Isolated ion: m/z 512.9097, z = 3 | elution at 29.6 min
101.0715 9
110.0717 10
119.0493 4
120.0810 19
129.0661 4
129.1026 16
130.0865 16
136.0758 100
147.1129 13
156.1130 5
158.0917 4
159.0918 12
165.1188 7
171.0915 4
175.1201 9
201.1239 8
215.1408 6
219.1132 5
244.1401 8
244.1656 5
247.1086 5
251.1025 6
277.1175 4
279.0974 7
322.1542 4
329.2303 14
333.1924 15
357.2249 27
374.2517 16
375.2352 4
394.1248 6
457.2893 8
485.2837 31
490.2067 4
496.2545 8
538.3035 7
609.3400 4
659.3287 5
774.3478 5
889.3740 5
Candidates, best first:
  RSIQYDDYYWK, near certain
Monoisotopic mass: 1535.7045 Da
Mass error: +1.8 ppm
Backbone bonds with an ion: 8 of 10
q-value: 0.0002
From protein: Complement component C6 (CO6, C0H9G0)
Position in protein: 49-59
Species: Salmo salar
Residues the ladder does not order: R1-S2, D7-Y8
Peak assignments:
101.0715 9 immonium Q
110.0717 10 n/a
119.0493 4 n/a
120.0810 19 n/a
129.0661 4 n/a
129.1026 16 y(1)-18
130.0865 16 y(1)-17
136.0758 100 immonium Y
147.1129 13 y(1)
156.1130 5 n/a
158.0917 4 n/a
159.0918 12 immonium W
165.1188 7 n/a
171.0915 4 n/a
175.1201 9 n/a
201.1239 8 int(SI)
215.1408 6 n/a
219.1132 5 n/a
244.1401 8 b(2)
244.1656 5 n/a
247.1086 5 n/a
251.1025 6 int(YD-28)
277.1175 4 n/a
279.0974 7 int(YD)
322.1542 4 n/a
329.2303 14 a(3)
333.1924 15 y(2)
357.2249 27 b(3)
374.2517 16 n/a
375.2352 4 n/a
394.1248 6 int(YDD)
457.2893 8 a(4)
485.2837 31 b(4)
490.2067 4 n/a
496.2545 8 y(3)
538.3035 7 n/a
609.3400 4 n/a
659.3287 5 n/a
774.3478 5 y(5)
889.3740 5 y(6)

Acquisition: Taxon: Salmo salar. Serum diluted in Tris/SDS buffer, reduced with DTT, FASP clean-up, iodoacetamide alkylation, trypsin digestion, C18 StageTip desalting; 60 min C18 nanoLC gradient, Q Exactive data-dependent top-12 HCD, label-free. The sample: material: blood serum. Enzymatic digestion was performed using trypsin. Spectra from Q Exactive, fragmentation method HCD.